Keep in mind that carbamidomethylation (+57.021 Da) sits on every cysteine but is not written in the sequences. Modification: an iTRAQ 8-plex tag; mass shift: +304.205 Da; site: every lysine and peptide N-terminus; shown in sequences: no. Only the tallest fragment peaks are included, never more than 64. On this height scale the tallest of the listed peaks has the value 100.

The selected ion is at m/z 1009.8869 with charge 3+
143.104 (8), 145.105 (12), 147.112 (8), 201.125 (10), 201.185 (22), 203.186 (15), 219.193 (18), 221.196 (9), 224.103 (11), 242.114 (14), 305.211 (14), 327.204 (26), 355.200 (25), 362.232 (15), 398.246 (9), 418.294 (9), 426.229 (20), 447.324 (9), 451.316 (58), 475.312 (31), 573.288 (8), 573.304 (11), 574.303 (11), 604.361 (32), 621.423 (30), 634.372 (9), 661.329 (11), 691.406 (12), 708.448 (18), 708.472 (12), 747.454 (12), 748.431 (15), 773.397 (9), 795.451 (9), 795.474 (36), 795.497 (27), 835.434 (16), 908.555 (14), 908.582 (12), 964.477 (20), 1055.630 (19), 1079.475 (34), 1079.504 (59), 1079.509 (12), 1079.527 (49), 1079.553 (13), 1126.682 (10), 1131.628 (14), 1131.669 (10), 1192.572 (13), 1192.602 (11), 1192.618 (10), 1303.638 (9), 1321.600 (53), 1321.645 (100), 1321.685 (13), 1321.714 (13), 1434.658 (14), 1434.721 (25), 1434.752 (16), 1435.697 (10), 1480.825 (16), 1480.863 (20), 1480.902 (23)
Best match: GIESGSEDLEILPSGLAFISSGLK [99%]
Modified residues: only the fixed ones
Molecular formula: C121[13C]14H223N31[15N]2O44
Theoretical neutral mass: 3026.6637 Da
Precursor mass error: -8.2 ppm
Share of listed intensity explained: 45%
Bond coverage: 18 of 23
From protein: Paraoxonase (PON1, A0ABI7WBS0)
Location: 47-70
Protein's organism: Felis catus
Measured neutral mass: 3026.639 Da
Residues whose order the peaks leave open: G5-S6, P13-L16, G22-L23
Peak identities:
| m/z | ion |
|---|---|
| 224.10 | int PSG-H2O |
| 242.11 | int PSG |
| 305.21 | intact tag |
| 362.23 | b1 |
| 398.25 | y5^2+ |
| 447.32 | a2 |
| 451.32 | y1 |
| 475.31 | b2 |
| 573.30 | int PSGLAF |
| 604.36 | b3 |
| 621.42 | y3 |
| 691.41 | b4 |
| 708.45 | y4 |
| 795.50 | y5 |
| 835.43 | b6 |
| 908.58 | y6 |
| 964.48 | b7 |
| 1055.63 | y7 |
| 1079.51 | b8 |
| 1126.68 | y8 |
| 1131.63 | y19-H2O^2+ |
| 1192.60 | b9 |
| 1303.64 | b10-H2O |
| 1321.65 | b10 |
| 1434.72 | b11 |
| 1480.86 | y12 |

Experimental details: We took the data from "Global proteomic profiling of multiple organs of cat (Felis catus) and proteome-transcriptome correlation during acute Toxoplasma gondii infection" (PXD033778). Origin (species): Felis catus. Digestion enzyme: trypsin. Spectra from TripleTOF 5600.